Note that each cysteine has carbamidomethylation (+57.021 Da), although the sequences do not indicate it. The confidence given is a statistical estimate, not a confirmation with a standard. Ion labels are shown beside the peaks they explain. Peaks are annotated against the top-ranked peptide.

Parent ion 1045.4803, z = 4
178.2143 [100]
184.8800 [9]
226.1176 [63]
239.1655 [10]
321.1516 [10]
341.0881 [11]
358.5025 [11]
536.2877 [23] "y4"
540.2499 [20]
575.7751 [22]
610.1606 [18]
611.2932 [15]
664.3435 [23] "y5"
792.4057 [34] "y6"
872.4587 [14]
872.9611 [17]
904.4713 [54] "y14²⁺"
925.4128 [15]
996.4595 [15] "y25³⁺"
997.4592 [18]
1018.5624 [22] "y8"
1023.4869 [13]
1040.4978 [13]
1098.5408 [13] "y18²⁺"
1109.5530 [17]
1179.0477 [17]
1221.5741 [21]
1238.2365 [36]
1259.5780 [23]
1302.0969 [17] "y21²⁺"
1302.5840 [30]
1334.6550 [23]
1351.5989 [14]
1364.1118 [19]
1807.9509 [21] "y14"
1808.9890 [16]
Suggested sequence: [+42.0106]-AEPQPPSGGLTDEAALSCCSDADPSTK[+114.0429]DFLLQQTM[+15.9949]LR
P(correct): 60%
Runners-up: anything else (confidence 40%)
Precursor neutral mass: 4177.892 Da

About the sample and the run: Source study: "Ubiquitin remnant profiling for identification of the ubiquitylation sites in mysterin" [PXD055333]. organism=Homo sapiens. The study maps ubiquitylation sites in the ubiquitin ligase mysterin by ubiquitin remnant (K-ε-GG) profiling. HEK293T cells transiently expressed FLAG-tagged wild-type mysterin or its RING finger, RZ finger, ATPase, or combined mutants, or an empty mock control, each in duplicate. Sample details: strain: HEK293T; material: cells; genotype: mysterin ATPase mutant (K2426A/K2775A) overexpression; extract: K-ε-GG ubiquitin remnant peptide enrichment. The protease here was trypsin. Mass spectrometer Orbitrap Fusion Lumos, fragmentation HCD.